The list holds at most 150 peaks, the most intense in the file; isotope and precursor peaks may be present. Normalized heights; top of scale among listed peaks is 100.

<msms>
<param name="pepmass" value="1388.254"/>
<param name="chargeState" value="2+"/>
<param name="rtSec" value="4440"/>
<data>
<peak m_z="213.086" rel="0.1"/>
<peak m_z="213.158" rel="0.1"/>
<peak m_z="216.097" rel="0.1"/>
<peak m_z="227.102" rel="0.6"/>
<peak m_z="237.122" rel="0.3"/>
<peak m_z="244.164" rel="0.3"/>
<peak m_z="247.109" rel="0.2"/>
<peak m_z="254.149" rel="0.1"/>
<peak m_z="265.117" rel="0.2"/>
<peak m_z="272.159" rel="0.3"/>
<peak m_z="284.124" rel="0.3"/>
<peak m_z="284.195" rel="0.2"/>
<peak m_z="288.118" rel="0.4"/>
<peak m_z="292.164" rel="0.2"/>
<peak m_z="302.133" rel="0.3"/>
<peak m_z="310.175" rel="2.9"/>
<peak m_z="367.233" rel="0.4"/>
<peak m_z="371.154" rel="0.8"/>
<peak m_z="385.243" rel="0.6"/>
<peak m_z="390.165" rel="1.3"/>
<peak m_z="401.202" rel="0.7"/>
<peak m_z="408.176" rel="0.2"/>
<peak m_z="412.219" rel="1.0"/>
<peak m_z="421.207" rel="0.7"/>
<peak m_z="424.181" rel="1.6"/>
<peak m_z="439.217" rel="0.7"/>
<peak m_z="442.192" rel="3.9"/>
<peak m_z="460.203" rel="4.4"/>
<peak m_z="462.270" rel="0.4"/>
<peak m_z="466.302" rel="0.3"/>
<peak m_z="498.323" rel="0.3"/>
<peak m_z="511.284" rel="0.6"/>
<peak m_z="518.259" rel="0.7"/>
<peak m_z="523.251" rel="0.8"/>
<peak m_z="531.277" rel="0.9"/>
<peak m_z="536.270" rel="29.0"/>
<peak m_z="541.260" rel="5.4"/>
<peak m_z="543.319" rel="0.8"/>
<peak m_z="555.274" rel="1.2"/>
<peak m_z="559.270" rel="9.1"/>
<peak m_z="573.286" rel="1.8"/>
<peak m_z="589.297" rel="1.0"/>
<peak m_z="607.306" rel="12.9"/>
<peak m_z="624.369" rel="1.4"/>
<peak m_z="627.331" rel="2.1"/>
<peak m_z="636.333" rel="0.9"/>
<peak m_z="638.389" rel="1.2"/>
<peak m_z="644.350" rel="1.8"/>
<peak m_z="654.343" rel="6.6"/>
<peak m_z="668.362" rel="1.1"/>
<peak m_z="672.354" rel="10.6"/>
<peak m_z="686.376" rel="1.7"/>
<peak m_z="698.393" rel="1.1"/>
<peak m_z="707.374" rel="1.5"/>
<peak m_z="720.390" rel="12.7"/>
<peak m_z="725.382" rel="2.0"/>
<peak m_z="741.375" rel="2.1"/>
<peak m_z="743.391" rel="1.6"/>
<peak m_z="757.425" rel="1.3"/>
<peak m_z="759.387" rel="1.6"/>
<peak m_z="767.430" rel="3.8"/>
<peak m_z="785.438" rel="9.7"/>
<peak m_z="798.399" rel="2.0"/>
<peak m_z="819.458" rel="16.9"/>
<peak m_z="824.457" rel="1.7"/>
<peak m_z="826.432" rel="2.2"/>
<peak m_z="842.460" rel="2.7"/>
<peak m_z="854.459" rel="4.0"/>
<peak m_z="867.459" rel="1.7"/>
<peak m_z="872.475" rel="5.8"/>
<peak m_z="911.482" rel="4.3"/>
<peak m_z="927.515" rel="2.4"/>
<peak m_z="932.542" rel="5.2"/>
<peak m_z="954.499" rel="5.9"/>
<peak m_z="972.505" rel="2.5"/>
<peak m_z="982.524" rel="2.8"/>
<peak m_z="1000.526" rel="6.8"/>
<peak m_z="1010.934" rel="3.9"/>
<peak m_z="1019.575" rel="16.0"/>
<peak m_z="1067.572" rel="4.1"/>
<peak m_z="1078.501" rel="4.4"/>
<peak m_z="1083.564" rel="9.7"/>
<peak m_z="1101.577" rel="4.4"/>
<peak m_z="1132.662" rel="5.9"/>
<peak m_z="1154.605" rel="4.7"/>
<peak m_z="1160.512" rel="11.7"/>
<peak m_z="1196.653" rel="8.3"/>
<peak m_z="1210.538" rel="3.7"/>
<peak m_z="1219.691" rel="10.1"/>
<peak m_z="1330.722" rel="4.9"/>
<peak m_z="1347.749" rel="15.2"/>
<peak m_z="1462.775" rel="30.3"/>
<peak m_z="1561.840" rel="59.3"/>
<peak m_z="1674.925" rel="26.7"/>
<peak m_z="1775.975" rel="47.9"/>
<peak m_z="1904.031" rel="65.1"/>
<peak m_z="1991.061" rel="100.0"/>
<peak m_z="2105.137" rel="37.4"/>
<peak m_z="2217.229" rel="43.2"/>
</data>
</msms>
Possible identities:
#1 SAETAVLLSGATIVDQSISIVLAPEYK: 99%
Matched intensity: 83%
Backbone bonds with an ion: 21 of 26
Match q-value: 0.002
Measured neutral mass: 2774.493 Da
Peak assignments: 213.158 int VL, 216.097 int QS, 227.102 int PE, 254.149 int TAV-H2O, 272.159 int TAV, 284.124 int AET-H2O, 284.195 int AVL, 288.118 b3+, 292.164 y2-H2O+, 302.133 int AET, 310.175 y2+, 371.154 b4-H2O+, 385.243 int TAVL, 390.165 int PEY, 401.202 int ETAV, 421.207 y3-H2O+, 439.217 y3+, 442.192 b5-H2O+, 460.203 b5+, 518.259 y4-H2O+, 531.277 a6+, 536.270 y4+, 541.260 b6-H2O+, 559.270 b6+, 589.297 y5-H2O+, 607.306 y5+, 654.343 b7-H2O+, 672.354 b7+, 720.390 y6+, 767.430 b8-H2O+, 785.438 b8+, 819.458 y7+, 854.459 b9-H2O+, 872.475 b9+, 911.482 b10-H2O+, 932.542 y8+, 982.524 b11-H2O+, 1000.526 b11+, 1019.575 y9+, 1083.564 b12-H2O+, 1101.577 b12+, 1132.662 y10+, 1196.653 b13-H2O+, 1219.691 y11+, 1330.722 y12-NH3+, 1347.749 y12+, 1462.775 y13+, 1561.840 y14+, 1674.925 y15+, 1775.975 y16+, 1904.031 y18+, 1991.061 y19+, 2217.229 y21+

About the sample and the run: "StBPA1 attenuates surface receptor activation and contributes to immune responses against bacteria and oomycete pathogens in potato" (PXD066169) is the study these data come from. Organism: Solanum tuberosum. Recorded for this sample: material: recombinant protein (GST-StBPA) in vitro kinase reaction; treatment: MBP-StBAK1 kinase domain. Proteolysis: trypsin. The measurements were made on Q Exactive.